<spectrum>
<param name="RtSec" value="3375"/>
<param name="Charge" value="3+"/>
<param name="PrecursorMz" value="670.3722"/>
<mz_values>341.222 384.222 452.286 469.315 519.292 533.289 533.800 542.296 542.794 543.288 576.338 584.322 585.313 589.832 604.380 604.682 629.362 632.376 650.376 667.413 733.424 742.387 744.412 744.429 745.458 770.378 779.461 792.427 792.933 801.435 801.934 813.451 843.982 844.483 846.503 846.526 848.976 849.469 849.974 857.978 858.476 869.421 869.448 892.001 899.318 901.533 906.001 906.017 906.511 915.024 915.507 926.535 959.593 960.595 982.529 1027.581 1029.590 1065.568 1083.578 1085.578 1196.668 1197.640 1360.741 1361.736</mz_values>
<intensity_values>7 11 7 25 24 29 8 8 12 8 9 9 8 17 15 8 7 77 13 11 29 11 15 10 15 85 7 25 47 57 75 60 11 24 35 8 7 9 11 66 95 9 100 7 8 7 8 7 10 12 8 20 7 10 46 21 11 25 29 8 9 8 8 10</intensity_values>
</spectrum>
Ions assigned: {"int. KNLL": 469.315, "int. LYKN": 519.292, "b(10)-H2O++": 533.289, "b(10)++": 542.296, "b(11)-H2O++": 589.832, "a(7)+": 742.387, "b(13)++": 744.412, "b(7)+": 770.378, "b(14)-H2O++": 792.427, "b(14)-H2O++ iso1": 792.933, "b(14)++": 801.435, "b(14)++ iso1": 801.934, "y(6)+": 813.451, "b(15)-H2O++": 848.976, "b(15)-NH3++": 849.469, "b(15)-NH3++ iso1": 849.974, "b(15)++": 857.978, "b(15)++ iso1": 858.476, "b(8)+": 869.448, "b(16)-NH3++": 906.001, "b(16)-NH3++ iso1": 906.511, "y(7)+": 926.535, "b(9)+": 982.529, "y(8)+": 1027.581, "b(10)-H2O+": 1065.568, "b(10)+": 1083.578, "b(11)+": 1196.668}
Leading candidate: (ac)-ANSLRGEVLTLYKNLLY
Reliability: very high, 99%
Mods: acetylation on the N-terminus
Molecular formula: C92H149N23O27
Matched intensity: 67%
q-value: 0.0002
From protein: Electron transfer flavoprotein regulatory factor 1 (Etfrf1, Q91V16)
Taxon: Mus musculus

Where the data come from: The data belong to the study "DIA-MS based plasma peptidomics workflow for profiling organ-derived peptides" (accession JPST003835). The sample comes from Mus musculus. Recorded for this sample: material: liver; extract: endogenous peptide extract. No digest: the peptides were measured without adding a protease. For these measurements the instrument was timsTOF HT.